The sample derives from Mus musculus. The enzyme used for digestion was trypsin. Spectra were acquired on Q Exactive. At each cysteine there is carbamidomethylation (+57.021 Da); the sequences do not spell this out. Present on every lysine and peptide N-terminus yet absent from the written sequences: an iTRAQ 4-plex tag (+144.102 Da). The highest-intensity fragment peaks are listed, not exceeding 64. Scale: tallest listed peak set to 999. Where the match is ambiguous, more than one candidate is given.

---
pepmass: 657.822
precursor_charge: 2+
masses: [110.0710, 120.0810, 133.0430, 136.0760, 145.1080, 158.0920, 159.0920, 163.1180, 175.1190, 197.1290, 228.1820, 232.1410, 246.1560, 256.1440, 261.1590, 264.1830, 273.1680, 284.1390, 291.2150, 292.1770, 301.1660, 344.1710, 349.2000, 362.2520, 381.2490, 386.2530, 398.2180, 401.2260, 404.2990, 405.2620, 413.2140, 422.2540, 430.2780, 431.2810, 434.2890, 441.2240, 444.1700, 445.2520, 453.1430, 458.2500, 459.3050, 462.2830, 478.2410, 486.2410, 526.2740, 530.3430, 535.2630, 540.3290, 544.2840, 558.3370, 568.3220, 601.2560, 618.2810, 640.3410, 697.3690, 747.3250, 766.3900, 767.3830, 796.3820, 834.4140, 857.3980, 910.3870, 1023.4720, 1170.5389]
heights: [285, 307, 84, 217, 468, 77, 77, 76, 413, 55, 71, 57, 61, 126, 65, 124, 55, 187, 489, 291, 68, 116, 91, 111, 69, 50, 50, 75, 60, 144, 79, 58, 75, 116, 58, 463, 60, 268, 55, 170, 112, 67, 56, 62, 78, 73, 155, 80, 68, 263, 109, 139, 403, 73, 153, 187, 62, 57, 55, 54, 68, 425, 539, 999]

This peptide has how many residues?
Its length is 8 residues.

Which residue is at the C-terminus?
Arginine, symbol R.

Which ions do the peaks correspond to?
y7+ = 1023.4720; intact tag = 145.1080; y3-NH3+ = 441.2240; y6+ = 910.3870; y1+ = 175.1190; y4+ = 618.2810; F immonium = 120.0810; b1+ = 292.1770; Y immonium = 136.0760; PW internal = 284.1390; y5+ = 747.3250; y3+ = 458.2500; b4+ = 697.3690; b2+ = 405.2620; y4-NH3+ = 601.2560; PW-CO internal = 256.1440; a1+ = 264.1830; y2-NH3+ = 344.1710; b3+ = 568.3220; C(cam) immonium = 133.0430; a3+ = 540.3290; W immonium = 159.0920; y1-NH3+ = 158.0920; b5+ = 857.3980; CPW internal = 444.1700; YEC internal = 453.1430

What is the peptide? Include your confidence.
FLYECPWR (confidence 99%)

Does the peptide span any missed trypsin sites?
None present.

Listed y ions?
y1, y3, y4, y5, y6 and y7.

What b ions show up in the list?
b1, b2, b3, b4 and b5.

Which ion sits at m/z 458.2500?
m/z 458.2500 is identified as y3+, representing the last 3 residues (PWR), charge 1+.